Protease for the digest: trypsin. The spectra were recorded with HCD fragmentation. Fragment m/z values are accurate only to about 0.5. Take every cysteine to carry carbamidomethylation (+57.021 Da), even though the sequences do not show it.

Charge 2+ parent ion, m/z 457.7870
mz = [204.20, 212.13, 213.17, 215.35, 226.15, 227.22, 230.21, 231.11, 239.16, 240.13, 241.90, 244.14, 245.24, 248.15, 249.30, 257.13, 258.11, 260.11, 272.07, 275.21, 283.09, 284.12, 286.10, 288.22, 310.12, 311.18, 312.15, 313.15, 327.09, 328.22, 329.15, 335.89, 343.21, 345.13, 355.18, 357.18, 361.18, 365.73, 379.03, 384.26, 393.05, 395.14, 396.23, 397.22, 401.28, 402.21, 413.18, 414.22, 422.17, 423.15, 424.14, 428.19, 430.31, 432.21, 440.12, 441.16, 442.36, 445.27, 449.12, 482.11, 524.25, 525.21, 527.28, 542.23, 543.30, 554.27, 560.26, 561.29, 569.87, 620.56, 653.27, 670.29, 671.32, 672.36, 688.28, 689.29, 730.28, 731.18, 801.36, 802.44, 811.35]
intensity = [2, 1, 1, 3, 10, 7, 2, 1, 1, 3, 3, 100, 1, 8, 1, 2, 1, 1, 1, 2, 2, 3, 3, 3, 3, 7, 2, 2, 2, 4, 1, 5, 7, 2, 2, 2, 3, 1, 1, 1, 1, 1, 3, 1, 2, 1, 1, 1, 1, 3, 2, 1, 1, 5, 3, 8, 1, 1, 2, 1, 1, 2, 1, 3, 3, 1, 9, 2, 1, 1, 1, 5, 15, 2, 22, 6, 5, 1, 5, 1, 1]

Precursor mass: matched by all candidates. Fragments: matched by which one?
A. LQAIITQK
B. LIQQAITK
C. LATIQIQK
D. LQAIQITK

Result: B, LIQQAITK. Match counts for b and y ions: 6 for A, 11 for B, 7 for C and 8 for D.

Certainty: very strong, 99%
Marked peaks:
y2 248.15
a3 327.09
y3-H2O 343.21
b3 355.18
y3 361.18
y4 432.21
y5-H2O 542.23
y5 560.26
y5+i 561.29
y6-H2O 670.29
y6-NH3 671.32
y6-NH3+i 672.36
y6 688.28
y6+i 689.29
y7 801.36
y7+i 802.44